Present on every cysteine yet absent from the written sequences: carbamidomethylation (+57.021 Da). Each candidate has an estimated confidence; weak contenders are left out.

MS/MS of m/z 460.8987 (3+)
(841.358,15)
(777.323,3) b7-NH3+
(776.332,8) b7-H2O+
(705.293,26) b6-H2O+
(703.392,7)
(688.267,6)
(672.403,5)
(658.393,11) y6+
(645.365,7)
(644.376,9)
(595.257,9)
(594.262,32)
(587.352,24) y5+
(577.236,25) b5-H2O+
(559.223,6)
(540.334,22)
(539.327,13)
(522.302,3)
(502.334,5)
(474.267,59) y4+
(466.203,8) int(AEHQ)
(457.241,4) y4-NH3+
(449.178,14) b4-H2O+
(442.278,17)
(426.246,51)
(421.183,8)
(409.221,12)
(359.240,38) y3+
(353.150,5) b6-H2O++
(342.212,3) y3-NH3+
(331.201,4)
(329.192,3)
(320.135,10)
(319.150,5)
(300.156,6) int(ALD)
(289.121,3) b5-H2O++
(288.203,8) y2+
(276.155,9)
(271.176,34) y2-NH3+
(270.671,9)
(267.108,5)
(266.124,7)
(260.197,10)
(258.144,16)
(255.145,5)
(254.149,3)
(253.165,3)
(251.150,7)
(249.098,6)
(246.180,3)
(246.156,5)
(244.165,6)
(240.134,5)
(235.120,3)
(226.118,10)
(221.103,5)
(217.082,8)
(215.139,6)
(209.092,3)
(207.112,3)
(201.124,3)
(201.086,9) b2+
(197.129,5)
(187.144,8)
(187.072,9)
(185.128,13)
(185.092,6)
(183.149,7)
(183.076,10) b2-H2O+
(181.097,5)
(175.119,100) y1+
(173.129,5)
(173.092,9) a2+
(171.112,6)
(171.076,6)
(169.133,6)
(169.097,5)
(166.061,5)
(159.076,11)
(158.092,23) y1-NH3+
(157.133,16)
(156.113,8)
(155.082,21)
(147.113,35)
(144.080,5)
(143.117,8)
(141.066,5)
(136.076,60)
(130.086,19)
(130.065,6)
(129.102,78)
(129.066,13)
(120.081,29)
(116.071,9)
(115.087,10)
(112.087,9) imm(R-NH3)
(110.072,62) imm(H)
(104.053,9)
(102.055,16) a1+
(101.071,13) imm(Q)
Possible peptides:
* EAEHQQALDALR - 99%
Mods: none | Elemental formula: C57H93N19O21 | Precursor error: -3.7 ppm | Explained intensity: 39% | Cleavages seen: 7 of 11 | Protein match: ELK domain-containing protein (NCU04826, Q7S6K9) | Position in protein: 828-839 | Protein's organism: Neurospora crassa | Measured neutral mass: 1379.674 Da

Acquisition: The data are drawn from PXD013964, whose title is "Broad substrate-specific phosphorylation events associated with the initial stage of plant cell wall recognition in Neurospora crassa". Derived from Neurospora crassa. Sample details: strain: FGSC 2489; genotype: wild type; medium: Vogel's salts, pre-grown on 2% sucrose; treatment: glucomannodextrins; dose: 2 mM; time: 2 minute. The proteins underwent trypsin digestion. Instrument | Q Exactive.